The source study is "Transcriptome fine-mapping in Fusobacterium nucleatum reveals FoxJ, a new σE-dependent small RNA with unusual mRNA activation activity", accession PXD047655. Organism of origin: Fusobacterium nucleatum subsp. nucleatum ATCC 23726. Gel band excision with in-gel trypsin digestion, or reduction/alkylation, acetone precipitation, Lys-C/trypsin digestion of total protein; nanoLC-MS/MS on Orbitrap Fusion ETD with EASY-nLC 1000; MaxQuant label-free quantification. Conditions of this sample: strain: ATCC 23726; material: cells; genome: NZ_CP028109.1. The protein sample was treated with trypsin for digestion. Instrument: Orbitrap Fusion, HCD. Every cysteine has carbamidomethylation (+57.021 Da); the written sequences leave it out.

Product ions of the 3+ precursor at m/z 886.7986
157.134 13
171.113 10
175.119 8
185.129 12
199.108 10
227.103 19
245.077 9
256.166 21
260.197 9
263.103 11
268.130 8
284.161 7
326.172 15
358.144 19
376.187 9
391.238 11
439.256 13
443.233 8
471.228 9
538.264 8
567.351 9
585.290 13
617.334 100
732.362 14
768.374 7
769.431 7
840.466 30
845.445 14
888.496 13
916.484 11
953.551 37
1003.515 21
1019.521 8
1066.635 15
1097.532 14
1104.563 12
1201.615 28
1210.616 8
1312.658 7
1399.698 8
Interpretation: ALAMKPEVILFDEPTSALDPEMIK, 99%
Modifications: none; Theoretical neutral mass: 2657.3696 Da; Precursor mass error: +1.6 ppm; Intensity explained: 81%; From protein: ABC transporter, ATP-binding protein (HMPREF0397_1369, D5RDT4)
Explained peaks: 157.134 a2 | 171.113 internal-PT-CO | 185.129 b2 | 199.108 internal-PT | 227.103 internal-PE | 245.077 internal-DE | 256.166 b3 | 260.197 y2 | 263.103 internal-FD | 326.172 internal-PEV | 358.144 internal-PEM | 376.187 internal-LFD | 391.238 y3 | 439.256 internal-PEVI | 471.228 internal-PEMI | 585.290 internal-PTSALD | 617.334 y5 | 732.362 y6 | 840.466 b8 | 845.445 y7 | 916.484 y8 | 953.551 b9 | 1003.515 y9 | 1066.635 b10 | 1104.563 y10 | 1201.615 y11 | 1312.658 y12-H2O
Probable second peptide in the scan: ITSASTLDTIMVFTDR, charge 2, m/z 885.95; its peaks: 175.119 y1 | 538.264 y4 | 768.374 y6 | 1097.532 y9 | 1210.616 y10